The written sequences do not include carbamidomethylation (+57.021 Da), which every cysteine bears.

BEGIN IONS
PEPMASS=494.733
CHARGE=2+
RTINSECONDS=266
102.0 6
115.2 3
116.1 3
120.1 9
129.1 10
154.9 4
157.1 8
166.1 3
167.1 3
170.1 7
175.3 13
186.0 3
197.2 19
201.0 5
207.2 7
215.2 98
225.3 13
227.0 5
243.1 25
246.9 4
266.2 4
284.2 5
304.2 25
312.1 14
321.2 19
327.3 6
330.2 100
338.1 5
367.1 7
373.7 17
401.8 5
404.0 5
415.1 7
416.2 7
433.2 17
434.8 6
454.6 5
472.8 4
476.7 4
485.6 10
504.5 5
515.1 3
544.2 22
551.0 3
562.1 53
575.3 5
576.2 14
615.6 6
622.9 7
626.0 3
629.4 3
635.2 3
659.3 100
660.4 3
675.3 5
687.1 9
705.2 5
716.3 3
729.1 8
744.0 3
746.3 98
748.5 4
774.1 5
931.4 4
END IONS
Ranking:
* ELSPEEER [99%]
Modified residues: none | Formula: C40H65N11O18 | Theoretical neutral mass: 987.4509 Da | Bonds covered: 6 of 7 | Stretches of unproven order: E1-L2
Ion assignments: 175.3 [y1]; 304.2 [y2]; 433.2 [y3]; 562.1 [y4]; 659.3 [y5]; 746.3 [y6]; 373.7 [y6^2+]; 243.1 [b2]; 157.1 [y1-H2O]; 544.2 [y4-H2O]; 321.2 [y5-H2O^2+]; 312.1 [b3-H2O]; 102.0 [a1]; 215.2 [a2]; 330.2 [b3 or y5^2+]; 485.6 [p-H2O^2+]; 660.4 [y5 isotope]

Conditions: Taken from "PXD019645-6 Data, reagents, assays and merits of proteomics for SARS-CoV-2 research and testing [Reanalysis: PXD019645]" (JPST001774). The data also support Vero E6 genome annotation and spectral libraries for DIA and PRM assays of viral proteins. Protease used: trypsin. Run on Orbitrap Fusion Lumos. Expect fragment mass errors of up to 0.5 m/z.